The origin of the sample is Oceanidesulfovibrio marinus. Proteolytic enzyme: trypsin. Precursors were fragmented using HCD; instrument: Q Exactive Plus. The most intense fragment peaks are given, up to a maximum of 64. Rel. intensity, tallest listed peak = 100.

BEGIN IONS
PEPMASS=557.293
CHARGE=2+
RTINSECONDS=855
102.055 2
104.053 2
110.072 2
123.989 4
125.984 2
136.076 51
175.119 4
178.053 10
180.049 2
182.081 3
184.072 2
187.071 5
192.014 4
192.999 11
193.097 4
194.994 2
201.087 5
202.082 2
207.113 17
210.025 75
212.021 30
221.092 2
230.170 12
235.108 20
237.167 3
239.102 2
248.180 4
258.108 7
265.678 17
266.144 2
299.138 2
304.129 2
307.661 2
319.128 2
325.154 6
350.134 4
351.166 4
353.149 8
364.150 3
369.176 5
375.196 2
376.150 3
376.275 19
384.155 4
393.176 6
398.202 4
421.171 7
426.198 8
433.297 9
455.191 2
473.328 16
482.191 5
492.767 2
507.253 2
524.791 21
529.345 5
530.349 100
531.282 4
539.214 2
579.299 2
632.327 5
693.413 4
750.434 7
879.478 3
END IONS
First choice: YAEGYPGK(tmt) (99%)
PTMs: a TMT 6/10/11-plex tag on K8
Monoisotopic mass: 1112.5705 Da
Share of listed intensity explained: 49%
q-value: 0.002
From protein: Serine hydroxymethyltransferase (glyA, A0ABX6NE86)
Position in protein: 51-58
Organism: Oceanidesulfovibrio marinus
Order not shown by the fragments: Y1-A2
Explained peaks: 376.275 y1, 433.297 y2, 530.349 y3, 693.413 y4, 750.434 y5, 879.478 y6, 235.108 b2, 364.150 b3, 421.171 b4, 207.113 a2, 393.176 a4, 187.071 EG internal, 193.097 GY-CO internal, 201.087 AE internal, 221.092 GY internal, 258.108 AEG internal, 350.134 EGY internal, 102.055 Imm-E, 136.076 Imm-Y, 230.170 cleaved tag